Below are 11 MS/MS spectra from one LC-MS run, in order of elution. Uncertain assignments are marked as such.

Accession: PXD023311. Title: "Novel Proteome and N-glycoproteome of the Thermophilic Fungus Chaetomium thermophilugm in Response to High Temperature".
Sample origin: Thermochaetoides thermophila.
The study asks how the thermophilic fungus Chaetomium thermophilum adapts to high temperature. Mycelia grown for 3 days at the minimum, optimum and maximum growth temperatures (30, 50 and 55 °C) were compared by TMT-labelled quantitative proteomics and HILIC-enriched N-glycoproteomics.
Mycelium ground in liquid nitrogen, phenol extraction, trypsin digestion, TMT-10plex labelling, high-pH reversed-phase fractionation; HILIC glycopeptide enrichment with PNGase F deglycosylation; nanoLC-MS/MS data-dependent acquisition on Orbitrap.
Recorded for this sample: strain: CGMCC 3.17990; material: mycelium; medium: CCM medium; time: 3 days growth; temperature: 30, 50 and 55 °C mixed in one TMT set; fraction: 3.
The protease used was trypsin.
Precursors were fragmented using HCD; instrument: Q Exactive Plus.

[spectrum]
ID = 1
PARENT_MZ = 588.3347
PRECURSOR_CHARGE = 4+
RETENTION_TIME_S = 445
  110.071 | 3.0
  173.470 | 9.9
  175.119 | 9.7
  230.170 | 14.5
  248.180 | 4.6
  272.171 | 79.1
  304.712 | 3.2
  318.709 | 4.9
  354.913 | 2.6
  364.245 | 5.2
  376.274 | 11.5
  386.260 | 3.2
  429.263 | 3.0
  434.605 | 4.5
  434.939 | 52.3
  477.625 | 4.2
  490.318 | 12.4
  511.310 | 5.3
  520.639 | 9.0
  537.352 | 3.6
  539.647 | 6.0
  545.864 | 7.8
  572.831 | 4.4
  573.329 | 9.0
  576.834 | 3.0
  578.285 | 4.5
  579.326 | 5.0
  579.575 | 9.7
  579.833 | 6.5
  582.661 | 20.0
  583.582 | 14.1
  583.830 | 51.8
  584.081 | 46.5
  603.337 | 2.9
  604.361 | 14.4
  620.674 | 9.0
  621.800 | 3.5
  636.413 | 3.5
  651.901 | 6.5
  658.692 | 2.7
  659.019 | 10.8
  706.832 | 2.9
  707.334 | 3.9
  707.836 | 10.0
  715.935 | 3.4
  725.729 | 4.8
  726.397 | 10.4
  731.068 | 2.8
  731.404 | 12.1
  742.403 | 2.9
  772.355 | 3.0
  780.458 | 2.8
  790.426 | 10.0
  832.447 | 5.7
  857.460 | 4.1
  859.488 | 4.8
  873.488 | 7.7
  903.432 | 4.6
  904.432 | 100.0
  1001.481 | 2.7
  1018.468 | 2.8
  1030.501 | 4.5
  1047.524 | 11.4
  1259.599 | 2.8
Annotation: [(434.94, "b7^3"), (583.83, "p-NH3^4"), (584.08, "p-NH3^4+i"), (582.66, "b11^3"), (230.17, "whole tag"), (604.36, "y3"), (583.58, "p-H2O^4"), (490.32, "y2"), (376.27, "y1"), (1047.52, "y7"), (790.43, "y5"), (520.64, "b9^3"), (620.67, "b12^3"), (545.86, "b5^2"), (873.49, "b11^2"), (651.90, "b7^2"), (539.65, "b10^3"), (364.25, "b5^3"), (318.71, "b3^2"), (1030.50, "y7-NH3"), (477.63, "b8^3"), (857.46, "y11^2"), (537.35, "b5-NH3^2"), (636.41, "b3"), (715.94, "b8^2"), (110.07, "Imm-H"), (1259.60, "y9"), (780.46, "b9^2"), (658.69, "b13^3")]
Call: [TMT6plex]-RLHPK[TMT6plex]PDQEGENNK[TMT6plex] selected as M+1, near certain, 99%

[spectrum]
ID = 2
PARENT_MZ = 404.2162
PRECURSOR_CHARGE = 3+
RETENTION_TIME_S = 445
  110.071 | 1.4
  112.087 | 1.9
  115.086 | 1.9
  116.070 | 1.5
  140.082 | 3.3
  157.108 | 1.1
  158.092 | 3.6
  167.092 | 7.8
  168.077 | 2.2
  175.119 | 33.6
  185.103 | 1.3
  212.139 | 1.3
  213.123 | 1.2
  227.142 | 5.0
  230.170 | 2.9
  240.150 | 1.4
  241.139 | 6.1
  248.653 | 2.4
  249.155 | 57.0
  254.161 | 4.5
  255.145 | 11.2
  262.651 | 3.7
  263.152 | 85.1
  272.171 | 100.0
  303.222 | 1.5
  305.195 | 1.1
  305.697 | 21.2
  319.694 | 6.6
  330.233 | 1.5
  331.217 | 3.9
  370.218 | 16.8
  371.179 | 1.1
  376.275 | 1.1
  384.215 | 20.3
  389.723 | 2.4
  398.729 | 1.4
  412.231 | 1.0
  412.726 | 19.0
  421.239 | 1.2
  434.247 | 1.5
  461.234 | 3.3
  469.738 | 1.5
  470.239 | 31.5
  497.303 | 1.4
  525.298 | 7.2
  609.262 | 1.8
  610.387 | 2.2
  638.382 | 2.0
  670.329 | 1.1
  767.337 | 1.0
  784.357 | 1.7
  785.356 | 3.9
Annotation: [(272.17, "y2"), (263.15, "b2^2"), (175.12, "y1"), (470.24, "b6^2"), (384.22, "b4^2"), (412.73, "b5^2"), (255.15, "y2-NH3"), (525.30, "b2"), (319.69, "b3^2"), (254.16, "y2-H2O"), (331.22, "b1"), (158.09, "y1-NH3"), (461.23, "b6-H2O^2"), (230.17, "whole tag"), (610.39, "a3"), (638.38, "b3"), (112.09, "Imm-R-NH3"), (303.22, "a1"), (110.07, "Imm-H"), (497.30, "a2"), (157.11, "y1-H2O")]
Call: [TMT6plex]-TH[Carbamidomethyl]LEGDPR, very likely, 90%

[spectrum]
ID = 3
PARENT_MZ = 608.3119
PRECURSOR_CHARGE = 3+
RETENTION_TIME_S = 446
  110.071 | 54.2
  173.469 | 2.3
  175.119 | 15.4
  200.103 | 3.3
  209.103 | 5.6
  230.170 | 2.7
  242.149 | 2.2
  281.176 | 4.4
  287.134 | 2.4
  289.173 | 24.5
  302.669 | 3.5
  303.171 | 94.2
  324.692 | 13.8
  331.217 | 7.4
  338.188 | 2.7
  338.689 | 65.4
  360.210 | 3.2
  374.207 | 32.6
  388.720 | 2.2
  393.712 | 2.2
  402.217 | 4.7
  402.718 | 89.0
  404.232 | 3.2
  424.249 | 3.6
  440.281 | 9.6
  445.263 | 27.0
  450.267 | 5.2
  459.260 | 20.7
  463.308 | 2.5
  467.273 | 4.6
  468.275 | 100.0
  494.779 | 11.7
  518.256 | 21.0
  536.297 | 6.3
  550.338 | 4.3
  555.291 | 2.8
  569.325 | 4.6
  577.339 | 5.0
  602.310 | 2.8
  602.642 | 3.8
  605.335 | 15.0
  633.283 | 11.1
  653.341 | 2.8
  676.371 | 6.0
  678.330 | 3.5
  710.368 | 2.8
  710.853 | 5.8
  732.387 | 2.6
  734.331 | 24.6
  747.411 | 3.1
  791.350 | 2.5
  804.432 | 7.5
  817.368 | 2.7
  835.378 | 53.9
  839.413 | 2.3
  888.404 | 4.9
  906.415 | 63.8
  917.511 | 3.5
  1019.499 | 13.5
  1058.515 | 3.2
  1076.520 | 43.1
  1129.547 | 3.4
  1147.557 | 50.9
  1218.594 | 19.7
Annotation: [(468.28, "b2"), (303.17, "b3^2"), (402.72, "b6^2"), (338.69, "b4^2"), (906.42, "y8"), (110.07, "Imm-H"), (835.38, "y7"), (1147.56, "y11"), (1076.52, "y10"), (374.21, "b5^2"), (734.33, "y6"), (518.26, "y4"), (459.26, "b7^2"), (1218.59, "y12"), (175.12, "y1"), (605.34, "b3"), (1019.50, "y9"), (494.78, "b8^2"), (633.28, "y5"), (440.28, "a2"), (804.43, "b6"), (331.22, "b1"), (536.30, "b9-H2O^2"), (676.37, "b4"), (710.85, "b12^2"), (209.10, "int. HA"), (450.27, "b2-H2O"), (577.34, "a3"), (888.40, "y8-H2O"), (602.64, "p-NH3^3"), (917.51, "b7"), (678.33, "y13^2"), (1129.55, "y11-H2O"), (200.10, "int. AAG"), (1058.52, "y10-H2O"), (747.41, "b5"), (602.31, "p-H2O^3"), (653.34, "b11^2"), (230.17, "whole tag"), (817.37, "y7-H2O"), (287.13, "y2-NH3"), (393.71, "b6-H2O^2"), (242.15, "int. AGL")]
Call: [TMT6plex]-THHAAGLATTDDVER, near certain, 99%

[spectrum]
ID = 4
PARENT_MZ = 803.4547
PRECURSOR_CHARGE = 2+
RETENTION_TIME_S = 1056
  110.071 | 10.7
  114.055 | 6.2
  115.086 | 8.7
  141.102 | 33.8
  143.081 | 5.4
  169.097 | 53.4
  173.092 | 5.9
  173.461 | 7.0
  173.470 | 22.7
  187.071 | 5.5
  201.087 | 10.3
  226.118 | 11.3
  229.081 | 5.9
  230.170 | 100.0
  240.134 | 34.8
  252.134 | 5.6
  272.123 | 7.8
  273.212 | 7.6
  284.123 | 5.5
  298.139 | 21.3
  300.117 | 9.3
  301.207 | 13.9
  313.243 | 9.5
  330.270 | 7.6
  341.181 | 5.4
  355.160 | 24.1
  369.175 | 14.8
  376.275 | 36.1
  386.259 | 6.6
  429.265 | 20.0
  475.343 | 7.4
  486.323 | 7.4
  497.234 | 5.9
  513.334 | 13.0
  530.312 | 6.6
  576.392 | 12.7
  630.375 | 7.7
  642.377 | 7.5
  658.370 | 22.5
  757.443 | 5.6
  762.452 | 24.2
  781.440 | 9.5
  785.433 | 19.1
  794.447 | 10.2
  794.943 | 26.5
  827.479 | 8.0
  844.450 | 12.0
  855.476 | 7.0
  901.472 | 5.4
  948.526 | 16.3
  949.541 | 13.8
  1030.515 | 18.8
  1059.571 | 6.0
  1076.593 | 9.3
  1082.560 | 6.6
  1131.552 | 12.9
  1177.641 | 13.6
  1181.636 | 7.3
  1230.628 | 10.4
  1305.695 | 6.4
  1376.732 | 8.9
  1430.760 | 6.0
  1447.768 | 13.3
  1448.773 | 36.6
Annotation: [(230.17, "whole tag"), (376.28, "y1"), (794.94, "p-NH3^2"), (762.45, "y5"), (658.37, "b4"), (429.27, "b2"), (1030.52, "b7"), (948.53, "y6"), (301.21, "b1"), (1177.64, "y8"), (1131.55, "b8"), (576.39, "y3"), (844.45, "b5"), (1230.63, "b9"), (794.45, "p-H2O^2"), (1076.59, "y7"), (630.38, "a4"), (273.21, "a1"), (475.34, "y2"), (530.31, "b3"), (1305.70, "y9"), (1059.57, "y7-NH3"), (901.47, "b6")]
Call: [TMT6plex]-AQTQWGQ[Deamidated]TVK[TMT6plex], near certain, 99%

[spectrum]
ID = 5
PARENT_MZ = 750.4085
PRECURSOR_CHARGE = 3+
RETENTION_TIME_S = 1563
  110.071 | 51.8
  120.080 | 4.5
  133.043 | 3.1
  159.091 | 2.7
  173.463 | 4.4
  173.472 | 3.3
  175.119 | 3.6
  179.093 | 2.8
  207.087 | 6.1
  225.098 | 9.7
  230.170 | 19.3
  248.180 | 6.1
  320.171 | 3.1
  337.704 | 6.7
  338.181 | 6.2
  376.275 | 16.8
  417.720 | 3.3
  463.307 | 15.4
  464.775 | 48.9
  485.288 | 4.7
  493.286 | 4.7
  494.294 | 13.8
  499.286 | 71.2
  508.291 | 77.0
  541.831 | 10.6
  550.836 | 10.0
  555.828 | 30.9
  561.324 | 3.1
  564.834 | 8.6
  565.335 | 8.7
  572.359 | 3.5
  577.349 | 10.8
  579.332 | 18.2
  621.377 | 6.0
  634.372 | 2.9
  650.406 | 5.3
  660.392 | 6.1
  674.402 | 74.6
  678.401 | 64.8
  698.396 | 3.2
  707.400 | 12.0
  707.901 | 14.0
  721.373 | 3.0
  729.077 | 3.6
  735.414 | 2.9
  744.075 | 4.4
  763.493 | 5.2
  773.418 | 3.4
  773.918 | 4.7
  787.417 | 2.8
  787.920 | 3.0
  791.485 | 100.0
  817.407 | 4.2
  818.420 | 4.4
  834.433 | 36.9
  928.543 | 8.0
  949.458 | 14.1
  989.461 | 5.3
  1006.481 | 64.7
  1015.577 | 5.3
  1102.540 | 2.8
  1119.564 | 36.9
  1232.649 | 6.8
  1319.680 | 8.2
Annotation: [(791.49, "b5"), (508.29, "b7^2"), (674.40, "y4"), (499.29, "b7-H2O^2"), (678.40, "b4"), (1006.48, "y7"), (110.07, "Imm-H"), (464.78, "b6^2"), (1119.56, "y8"), (834.43, "y5"), (555.83, "b8-H2O^2"), (230.17, "whole tag"), (579.33, "b3"), (376.28, "y1"), (463.31, "y2"), (949.46, "y6"), (707.90, "b11^2+i"), (707.40, "b11^2"), (577.35, "y3"), (225.10, "int. HS"), (565.34, "b8^2+i"), (564.83, "b8^2"), (1319.68, "y10"), (928.54, "b6"), (1232.65, "y9"), (337.70, "y4^2"), (338.18, "int. IHS"), (207.09, "int. HS-H2O"), (660.39, "b4-H2O"), (621.38, "b9^2"), (989.46, "y7-NH3"), (1015.58, "b7"), (650.41, "a4"), (763.49, "a5"), (120.08, "Imm-F"), (744.08, "p-NH3^3"), (817.41, "y5-NH3"), (417.72, "y5^2"), (698.40, "b11-H2O^2"), (561.32, "b3-H2O"), (133.04, "Imm-C(cam)"), (320.17, "int. IHS-H2O"), (787.92, "b12^2+i"), (1102.54, "y8-NH3"), (787.42, "b12^2")]
Call: [TMT6plex]-TFTVIHSIIGDC[Carbamidomethyl]PNSK[TMT6plex] selected as M+2, near certain, 99%

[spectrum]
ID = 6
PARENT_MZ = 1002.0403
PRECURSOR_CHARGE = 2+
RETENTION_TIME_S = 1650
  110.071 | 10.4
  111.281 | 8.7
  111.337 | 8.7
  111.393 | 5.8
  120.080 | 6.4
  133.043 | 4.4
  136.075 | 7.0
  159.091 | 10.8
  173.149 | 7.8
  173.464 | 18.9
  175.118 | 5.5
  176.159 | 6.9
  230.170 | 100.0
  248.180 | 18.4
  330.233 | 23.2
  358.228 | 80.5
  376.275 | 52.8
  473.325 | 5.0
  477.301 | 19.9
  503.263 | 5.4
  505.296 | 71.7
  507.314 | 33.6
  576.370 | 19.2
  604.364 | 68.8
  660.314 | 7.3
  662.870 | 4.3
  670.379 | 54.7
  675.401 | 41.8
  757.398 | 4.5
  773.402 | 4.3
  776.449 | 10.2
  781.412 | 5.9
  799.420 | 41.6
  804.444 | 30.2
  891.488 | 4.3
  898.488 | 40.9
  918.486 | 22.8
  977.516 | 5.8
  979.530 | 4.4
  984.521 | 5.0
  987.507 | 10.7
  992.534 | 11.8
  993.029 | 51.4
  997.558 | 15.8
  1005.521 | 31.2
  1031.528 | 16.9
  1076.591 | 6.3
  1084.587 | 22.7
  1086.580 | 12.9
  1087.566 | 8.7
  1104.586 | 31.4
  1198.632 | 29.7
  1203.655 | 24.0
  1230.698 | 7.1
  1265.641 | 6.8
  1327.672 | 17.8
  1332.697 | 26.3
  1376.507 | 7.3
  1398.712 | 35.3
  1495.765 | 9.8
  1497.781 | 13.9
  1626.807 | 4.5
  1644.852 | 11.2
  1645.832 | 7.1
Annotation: [(230.17, "whole tag"), (358.23, "b1"), (505.30, "b2"), (604.36, "b3"), (670.38, "y3"), (376.28, "y1"), (993.03, "p-NH3^2"), (675.40, "b4"), (799.42, "y4"), (898.49, "y5"), (1398.71, "y10"), (507.31, "y2"), (1104.59, "b8"), (1005.52, "b7"), (804.44, "b5"), (1198.63, "y8"), (1332.70, "b10"), (1203.66, "b9"), (330.23, "a1"), (918.49, "b6"), (1084.59, "y7"), (477.30, "a2"), (576.37, "a3"), (1327.67, "y9"), (997.56, "y6"), (1497.78, "y11"), (1086.58, "b8-H2O"), (992.53, "p-H2O^2"), (1644.85, "y12"), (987.51, "b7-H2O"), (776.45, "a5"), (1495.77, "b11"), (1087.57, "b8-NH3"), (136.08, "Imm-Y"), (120.08, "Imm-F"), (1076.59, "a8"), (781.41, "y4-H2O"), (1626.81, "b12")]
Call: [TMT6plex]-QFVAENSVVEYMK[TMT6plex] selected as M+1, near certain, 99%

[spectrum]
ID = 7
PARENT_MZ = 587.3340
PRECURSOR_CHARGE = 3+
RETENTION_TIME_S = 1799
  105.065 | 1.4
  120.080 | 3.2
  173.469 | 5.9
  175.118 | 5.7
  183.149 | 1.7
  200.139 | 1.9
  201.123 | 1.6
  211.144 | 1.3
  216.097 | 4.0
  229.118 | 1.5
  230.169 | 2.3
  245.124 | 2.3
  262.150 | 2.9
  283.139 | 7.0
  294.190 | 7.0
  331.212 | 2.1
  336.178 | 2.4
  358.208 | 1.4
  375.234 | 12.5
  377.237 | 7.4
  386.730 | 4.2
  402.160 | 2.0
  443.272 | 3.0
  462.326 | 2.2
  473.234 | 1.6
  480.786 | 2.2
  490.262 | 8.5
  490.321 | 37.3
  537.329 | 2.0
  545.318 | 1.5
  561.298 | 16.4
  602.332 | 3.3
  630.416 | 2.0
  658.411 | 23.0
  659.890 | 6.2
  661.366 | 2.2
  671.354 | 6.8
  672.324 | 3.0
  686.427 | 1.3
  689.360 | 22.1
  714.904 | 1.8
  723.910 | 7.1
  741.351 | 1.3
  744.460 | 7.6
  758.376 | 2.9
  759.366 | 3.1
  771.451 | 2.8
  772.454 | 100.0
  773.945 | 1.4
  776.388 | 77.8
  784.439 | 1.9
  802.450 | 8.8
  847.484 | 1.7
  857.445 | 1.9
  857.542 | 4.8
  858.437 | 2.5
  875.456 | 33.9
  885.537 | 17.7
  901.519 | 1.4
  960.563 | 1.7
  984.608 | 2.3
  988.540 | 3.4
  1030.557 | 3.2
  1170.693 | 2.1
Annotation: [(772.45, "b5"), (776.39, "y7"), (490.32, "b2"), (875.46, "y8"), (658.41, "b4"), (689.36, "y6"), (885.54, "b6"), (561.30, "y5"), (375.23, "y3"), (490.26, "y4"), (744.46, "a5"), (377.24, "b1"), (283.14, "int. PAN"), (175.12, "y1"), (857.54, "a6"), (216.10, "int. SQ"), (988.54, "y9"), (120.08, "Imm-F"), (759.37, "y7-NH3"), (672.32, "y6-NH3"), (262.15, "y2"), (758.38, "y7-H2O"), (858.44, "y8-NH3"), (336.18, "y6-H2O^2"), (245.12, "y2-NH3"), (230.17, "whole tag"), (984.61, "b7"), (462.33, "a2"), (402.16, "int. SQAD"), (630.42, "a4"), (857.45, "y8-H2O"), (183.15, "int. LP-CO"), (201.12, "int. LS"), (473.23, "y4-NH3"), (229.12, "int. DL"), (358.21, "y3-NH3"), (211.14, "int. LP")]
Call: [TMT6plex]-FLPANIVSQADLSR, near certain, 99%

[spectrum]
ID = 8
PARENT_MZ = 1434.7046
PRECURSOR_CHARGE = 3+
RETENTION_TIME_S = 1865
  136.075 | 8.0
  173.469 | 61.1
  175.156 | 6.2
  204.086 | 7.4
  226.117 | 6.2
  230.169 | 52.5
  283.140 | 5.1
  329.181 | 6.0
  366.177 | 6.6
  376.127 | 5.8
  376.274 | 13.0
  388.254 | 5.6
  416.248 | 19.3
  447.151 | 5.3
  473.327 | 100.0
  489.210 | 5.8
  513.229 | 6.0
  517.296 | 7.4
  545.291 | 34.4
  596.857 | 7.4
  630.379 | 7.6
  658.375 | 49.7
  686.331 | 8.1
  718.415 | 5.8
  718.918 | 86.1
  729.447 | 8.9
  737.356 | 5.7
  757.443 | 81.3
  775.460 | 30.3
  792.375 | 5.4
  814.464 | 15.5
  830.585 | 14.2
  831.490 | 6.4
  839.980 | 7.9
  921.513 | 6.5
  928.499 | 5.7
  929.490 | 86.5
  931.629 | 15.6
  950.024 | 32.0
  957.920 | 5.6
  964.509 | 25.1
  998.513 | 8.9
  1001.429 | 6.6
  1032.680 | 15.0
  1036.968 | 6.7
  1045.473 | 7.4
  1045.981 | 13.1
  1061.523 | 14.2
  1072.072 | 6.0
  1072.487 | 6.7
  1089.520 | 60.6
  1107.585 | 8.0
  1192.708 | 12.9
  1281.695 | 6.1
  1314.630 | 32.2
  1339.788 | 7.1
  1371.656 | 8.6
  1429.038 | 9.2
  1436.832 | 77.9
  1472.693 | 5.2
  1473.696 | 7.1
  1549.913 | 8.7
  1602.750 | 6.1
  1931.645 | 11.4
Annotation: [(473.33, "y2"), (929.49, "b6"), (718.92, "y8^2"), (757.44, "b4"), (1436.83, "y8"), (1089.52, "b7"), (230.17, "whole tag"), (658.38, "b3"), (545.29, "b2"), (1314.63, "b9"), (950.02, "y12^2"), (775.46, "y9^2"), (964.51, "int. PFC[Carbamidomethyl]TTK[TMT6plex]"), (416.25, "b1"), (931.63, "y4"), (814.46, "b5"), (1032.68, "y5"), (830.59, "y3"), (1061.52, "a7"), (376.27, "y1"), (1192.71, "y6"), (1429.04, "p-NH3^3"), (729.45, "a4"), (1549.91, "y9"), (1371.66, "b10"), (136.08, "Imm-Y"), (839.98, "y10^2"), (630.38, "a3"), (596.86, "y6^2"), (517.30, "a2"), (1339.79, "y7"), (1473.70, "b11+i"), (921.51, "y11^2"), (226.12, "int. PQ"), (329.18, "int. TNL"), (513.23, "int. PQGTE"), (376.13, "int. C[Carbamidomethyl]TN"), (489.21, "int. C[Carbamidomethyl]TNL"), (388.25, "a1"), (1472.69, "b11"), (283.14, "int. PQG")]
Call: [TMT6plex]-WELVGDC[Carbamidomethyl]PQGTEC[Carbamidomethyl]TNLAQN[Deamidated]GYELPFC[Carbamidomethyl]TTK[TMT6plex]PK[TMT6plex], likely, 80%

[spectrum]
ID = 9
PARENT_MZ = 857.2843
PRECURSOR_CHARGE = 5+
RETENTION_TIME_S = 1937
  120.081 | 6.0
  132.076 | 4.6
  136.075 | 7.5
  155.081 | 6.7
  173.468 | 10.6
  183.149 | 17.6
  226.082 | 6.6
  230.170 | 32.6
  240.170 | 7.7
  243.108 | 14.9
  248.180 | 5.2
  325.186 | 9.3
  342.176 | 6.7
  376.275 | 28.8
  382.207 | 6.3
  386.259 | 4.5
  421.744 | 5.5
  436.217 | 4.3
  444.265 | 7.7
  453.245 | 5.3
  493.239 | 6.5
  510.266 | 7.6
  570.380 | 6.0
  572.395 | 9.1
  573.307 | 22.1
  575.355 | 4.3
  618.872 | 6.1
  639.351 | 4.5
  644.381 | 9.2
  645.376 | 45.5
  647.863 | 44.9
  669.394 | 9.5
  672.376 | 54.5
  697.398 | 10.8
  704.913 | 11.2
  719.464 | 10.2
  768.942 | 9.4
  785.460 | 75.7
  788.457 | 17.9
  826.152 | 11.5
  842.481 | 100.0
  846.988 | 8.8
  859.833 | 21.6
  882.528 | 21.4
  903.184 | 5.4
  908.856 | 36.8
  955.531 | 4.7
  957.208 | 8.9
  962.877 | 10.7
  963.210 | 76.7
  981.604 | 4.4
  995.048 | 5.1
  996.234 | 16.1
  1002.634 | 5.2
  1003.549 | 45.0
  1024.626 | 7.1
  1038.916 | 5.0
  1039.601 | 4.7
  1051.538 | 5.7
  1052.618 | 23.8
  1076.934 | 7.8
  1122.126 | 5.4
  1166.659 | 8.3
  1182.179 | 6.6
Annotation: [(842.48, "b6"), (963.21, "y20^3"), (785.46, "b5"), (672.38, "b4"), (645.38, "y4"), (1003.55, "y15^2"), (908.86, "y19^3"), (230.17, "whole tag"), (376.28, "y1"), (1052.62, "b8"), (573.31, "b3"), (859.83, "y18^3"), (788.46, "y16^3"), (996.23, "y21^3"), (243.11, "int. NQ"), (826.15, "y17^3"), (704.91, "y9^2"), (719.46, "int. FTIK[TMT6plex]"), (669.39, "y8^2"), (768.94, "y10^2"), (325.19, "int. PIN"), (644.38, "a4"), (572.40, "int. TIK[TMT6plex]"), (846.99, "y12^2"), (1166.66, "b9"), (1076.93, "y23^3"), (444.27, "b2"), (136.08, "Imm-Y"), (1024.63, "a8"), (342.18, "int. NQV"), (155.08, "int. GP"), (1182.18, "y16^2"), (382.21, "int. GPIN"), (618.87, "y7^2"), (120.08, "Imm-F"), (453.25, "int. PINQ"), (1002.63, "y5"), (1038.92, "y22^3"), (575.36, "y6^2")]
Call: [TMT6plex]-VDEVLGPINQVYFTIK[TMT6plex]PSEGVQATSFK[TMT6plex]PGDK[TMT6plex] selected as M+2, near certain, 99%

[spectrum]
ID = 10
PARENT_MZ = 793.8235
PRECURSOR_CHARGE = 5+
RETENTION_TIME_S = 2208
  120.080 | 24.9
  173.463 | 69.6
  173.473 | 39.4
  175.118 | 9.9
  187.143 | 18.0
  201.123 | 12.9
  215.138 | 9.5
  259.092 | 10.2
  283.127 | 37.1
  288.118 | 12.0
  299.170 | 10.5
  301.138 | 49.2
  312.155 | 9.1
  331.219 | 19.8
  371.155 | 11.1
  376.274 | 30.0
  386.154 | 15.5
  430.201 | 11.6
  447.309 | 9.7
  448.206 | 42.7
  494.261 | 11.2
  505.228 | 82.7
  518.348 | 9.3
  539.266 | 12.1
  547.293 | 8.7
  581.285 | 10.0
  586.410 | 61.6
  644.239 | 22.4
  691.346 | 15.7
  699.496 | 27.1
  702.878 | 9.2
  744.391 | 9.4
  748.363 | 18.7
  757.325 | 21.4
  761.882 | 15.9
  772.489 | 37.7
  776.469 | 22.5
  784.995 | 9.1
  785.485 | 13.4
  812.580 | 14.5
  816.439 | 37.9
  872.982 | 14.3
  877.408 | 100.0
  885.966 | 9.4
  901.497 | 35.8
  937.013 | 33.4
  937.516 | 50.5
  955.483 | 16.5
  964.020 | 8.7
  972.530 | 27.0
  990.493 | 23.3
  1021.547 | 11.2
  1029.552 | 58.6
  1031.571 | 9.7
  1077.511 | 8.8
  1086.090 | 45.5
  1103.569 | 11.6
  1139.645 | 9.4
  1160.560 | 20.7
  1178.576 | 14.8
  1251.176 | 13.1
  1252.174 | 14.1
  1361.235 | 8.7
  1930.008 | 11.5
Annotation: [(877.41, "b7"), (1029.55, "y20^2"), (937.52, "y18^2+i"), (1086.09, "y21^2"), (816.44, "y15^2"), (901.50, "y17^2"), (937.01, "y18^2"), (972.53, "y19^2"), (990.49, "b8"), (1160.56, "b10-H2O"), (331.22, "y2"), (748.36, "b6"), (691.35, "b5"), (1178.58, "b10"), (872.98, "y16^2"), (288.12, "int. TAD"), (299.17, "int. INA"), (175.12, "y1"), (702.88, "y12^2"), (1077.51, "b9"), (964.02, "y19-NH3^2"), (547.29, "b3")]
Call: [TMT6plex]-DTTGSGELSTITADTLINAAGLGAVAVHNMIVPPDRR selected as M+2, very likely, 90%

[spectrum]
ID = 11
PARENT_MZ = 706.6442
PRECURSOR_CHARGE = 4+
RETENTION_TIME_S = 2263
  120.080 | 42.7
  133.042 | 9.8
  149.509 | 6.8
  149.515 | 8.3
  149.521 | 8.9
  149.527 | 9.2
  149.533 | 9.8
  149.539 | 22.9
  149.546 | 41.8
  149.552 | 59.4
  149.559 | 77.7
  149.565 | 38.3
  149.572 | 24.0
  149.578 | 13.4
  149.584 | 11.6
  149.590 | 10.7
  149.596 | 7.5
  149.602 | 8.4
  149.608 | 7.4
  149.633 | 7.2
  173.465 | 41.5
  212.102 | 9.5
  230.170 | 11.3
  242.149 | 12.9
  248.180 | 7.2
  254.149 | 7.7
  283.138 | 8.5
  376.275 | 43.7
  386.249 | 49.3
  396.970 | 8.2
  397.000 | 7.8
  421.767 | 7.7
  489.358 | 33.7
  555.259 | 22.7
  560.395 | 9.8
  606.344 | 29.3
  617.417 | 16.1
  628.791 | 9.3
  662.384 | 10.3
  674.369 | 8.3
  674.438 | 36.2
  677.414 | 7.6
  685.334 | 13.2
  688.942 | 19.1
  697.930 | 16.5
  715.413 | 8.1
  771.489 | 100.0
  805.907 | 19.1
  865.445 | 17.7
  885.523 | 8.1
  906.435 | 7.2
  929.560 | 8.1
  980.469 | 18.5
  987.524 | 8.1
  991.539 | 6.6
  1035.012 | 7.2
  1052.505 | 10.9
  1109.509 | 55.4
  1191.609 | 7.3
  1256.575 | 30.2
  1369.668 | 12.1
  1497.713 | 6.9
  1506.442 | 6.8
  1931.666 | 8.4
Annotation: [(771.49, "y6"), (1109.51, "b7"), (386.25, "y6^2"), (376.28, "y1"), (120.08, "Imm-F"), (674.44, "y5"), (489.36, "y2"), (1256.58, "b8"), (606.34, "b3"), (980.47, "b6"), (865.45, "b5"), (617.42, "y4"), (242.15, "int. LQ"), (1369.67, "b9"), (230.17, "whole tag"), (560.40, "y3"), (133.04, "Imm-C(cam)"), (212.10, "int. PGG"), (283.14, "int. APGG"), (929.56, "y8"), (421.77, "y7^2"), (1497.71, "b10")]
Call: [TMT6plex]-VYNVC[Carbamidomethyl]DEFLQLVLASAPGGALK[TMT6plex] selected as M+1, near certain, 99%